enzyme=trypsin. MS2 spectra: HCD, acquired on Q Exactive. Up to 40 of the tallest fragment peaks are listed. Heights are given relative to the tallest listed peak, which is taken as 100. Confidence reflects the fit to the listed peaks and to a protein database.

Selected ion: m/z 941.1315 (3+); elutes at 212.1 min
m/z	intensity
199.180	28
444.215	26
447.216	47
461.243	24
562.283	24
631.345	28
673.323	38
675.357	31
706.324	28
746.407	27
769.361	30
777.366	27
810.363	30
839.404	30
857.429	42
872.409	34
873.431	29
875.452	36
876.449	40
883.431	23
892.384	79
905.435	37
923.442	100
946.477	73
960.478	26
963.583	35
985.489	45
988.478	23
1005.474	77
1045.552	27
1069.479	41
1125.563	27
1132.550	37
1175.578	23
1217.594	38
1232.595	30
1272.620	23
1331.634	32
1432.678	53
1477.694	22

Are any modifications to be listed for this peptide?
No reportable modification.

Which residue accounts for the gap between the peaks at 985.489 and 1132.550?
With a residue mass of 147.068, phenylalanine (F) matches the gap of 147.061.

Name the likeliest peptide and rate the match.
1. KQTGEDNVLFGTVTNGDVAEAIQDATK - secure

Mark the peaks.
y(9) at 946.48, y(14) at 1432.68, b(9) at 985.49, y(8)-H2O at 857.43, y(12) at 1217.59, b(10) at 1132.55, y(8) at 875.45, b(8) at 872.41, y(13) at 1331.63, y(6) at 675.36, y(24)++ at 1232.60, y(7) at 746.41, y(10) at 1045.55, y(5) at 562.28, b(12)-H2O at 1272.62